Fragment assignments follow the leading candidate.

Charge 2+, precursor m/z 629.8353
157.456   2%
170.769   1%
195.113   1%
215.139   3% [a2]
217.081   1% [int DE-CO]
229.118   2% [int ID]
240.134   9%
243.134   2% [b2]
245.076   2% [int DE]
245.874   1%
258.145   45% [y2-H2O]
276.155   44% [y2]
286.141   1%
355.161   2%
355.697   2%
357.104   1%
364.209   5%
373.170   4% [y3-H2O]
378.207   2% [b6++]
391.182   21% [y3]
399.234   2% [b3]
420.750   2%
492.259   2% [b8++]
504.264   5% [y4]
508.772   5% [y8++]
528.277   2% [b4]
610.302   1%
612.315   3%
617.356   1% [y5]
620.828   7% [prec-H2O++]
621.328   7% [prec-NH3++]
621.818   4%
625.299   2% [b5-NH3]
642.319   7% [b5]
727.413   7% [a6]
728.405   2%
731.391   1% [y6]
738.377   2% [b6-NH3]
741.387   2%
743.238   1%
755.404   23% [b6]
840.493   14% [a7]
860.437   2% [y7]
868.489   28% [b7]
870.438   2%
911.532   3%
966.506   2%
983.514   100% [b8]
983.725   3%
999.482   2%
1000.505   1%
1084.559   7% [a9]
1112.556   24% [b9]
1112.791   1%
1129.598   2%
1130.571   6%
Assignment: LERENLIDEK, 99%
PTMs: none
Calculated monoisotopic mass: 1257.6565 Da
Mass error: -0.3 ppm
Share of listed intensity explained: 85%
Source protein: Phosphoenolpyruvate synthase (ppsA, O67899)
Residues: 552-561

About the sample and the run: Taxon: Aquifex aeolicus. Conditions of this sample: strain: VF5; material: cells; medium: SME mineral medium with H2/CO2 and thiosulfate; time: late exponential phase; extract: soluble fraction. Protein digestion was performed with trypsin. Instrument used: Q Exactive. Fragmentation used: HCD.